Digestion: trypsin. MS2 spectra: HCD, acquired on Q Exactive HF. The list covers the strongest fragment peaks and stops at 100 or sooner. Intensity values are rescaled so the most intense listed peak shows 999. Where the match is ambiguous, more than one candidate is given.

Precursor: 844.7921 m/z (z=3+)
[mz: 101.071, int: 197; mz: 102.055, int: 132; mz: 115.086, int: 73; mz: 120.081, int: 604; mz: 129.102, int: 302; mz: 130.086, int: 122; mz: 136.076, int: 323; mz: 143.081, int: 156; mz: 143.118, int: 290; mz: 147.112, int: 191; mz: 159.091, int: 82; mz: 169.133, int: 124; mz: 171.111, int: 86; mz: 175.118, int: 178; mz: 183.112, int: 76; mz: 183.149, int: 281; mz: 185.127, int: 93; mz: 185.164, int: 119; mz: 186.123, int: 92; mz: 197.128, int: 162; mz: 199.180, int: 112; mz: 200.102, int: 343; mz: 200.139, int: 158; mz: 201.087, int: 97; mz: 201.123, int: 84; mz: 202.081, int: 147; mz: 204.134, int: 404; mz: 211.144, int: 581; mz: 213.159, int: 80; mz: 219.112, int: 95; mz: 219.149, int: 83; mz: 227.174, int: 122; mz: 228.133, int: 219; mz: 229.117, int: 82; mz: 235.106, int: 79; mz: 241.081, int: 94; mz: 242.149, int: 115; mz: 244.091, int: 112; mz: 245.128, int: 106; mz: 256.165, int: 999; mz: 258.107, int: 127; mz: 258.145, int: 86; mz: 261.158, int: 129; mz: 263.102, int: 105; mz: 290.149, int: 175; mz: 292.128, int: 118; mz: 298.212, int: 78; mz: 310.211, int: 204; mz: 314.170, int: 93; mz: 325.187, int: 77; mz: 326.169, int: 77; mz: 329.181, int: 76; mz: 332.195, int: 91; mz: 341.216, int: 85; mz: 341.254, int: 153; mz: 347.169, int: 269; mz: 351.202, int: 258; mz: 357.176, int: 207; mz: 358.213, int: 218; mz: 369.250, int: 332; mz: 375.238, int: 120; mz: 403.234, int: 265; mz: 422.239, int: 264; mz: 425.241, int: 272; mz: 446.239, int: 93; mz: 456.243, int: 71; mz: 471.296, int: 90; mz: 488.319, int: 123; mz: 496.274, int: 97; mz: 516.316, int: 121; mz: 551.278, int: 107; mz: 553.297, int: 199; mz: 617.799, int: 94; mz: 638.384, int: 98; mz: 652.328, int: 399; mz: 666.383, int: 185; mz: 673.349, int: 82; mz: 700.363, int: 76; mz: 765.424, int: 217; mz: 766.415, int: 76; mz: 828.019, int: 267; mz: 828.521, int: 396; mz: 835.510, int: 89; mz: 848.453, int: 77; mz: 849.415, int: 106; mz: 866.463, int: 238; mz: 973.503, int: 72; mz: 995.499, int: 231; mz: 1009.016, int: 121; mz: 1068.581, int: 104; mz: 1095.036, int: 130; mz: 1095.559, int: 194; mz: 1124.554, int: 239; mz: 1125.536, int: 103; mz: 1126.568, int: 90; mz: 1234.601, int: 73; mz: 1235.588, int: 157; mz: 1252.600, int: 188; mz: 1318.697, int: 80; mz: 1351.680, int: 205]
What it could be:
  AALLFPLVDAGIVQEETLTEAFGK (99%)
PTMs: none; Calculated monoisotopic mass: 2531.3523 Da; Precursor error: +0.9 ppm; Explained intensity: 49%; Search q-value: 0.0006; Residues whose order the peaks leave open: P6-I12, T17-L18
Matched peaks: Imm-Q 101.071; Imm-E 102.055; a2 115.086; Imm-F 120.081; y1-H2O 129.102; y1-NH3 130.086; b2 143.081; y1 147.112; y2-H2O 186.123; y2 204.134; internal-AGI 242.149; internal-DAG 244.091; b3 256.165; internal-ALL 298.212; internal-PLV 310.211; internal-IVQ 341.216; a4 341.254; y3 351.202; internal-VQE 357.176; internal-LFP 358.213; b4 369.250; y4 422.239; internal-PLVD 425.241; internal-LLFP 471.296; a5 488.319; internal-PLVDA 496.274; b5 516.316; y5 551.278; internal-PLVDAG 553.297; y11-H2O++ 617.799; y6 652.328; y8-H2O 848.453; y8 866.463; y9 995.499; y19++ 1009.016; y10 1124.554; y11-H2O 1234.601; y11-NH3 1235.588; y11 1252.600; y12 1351.680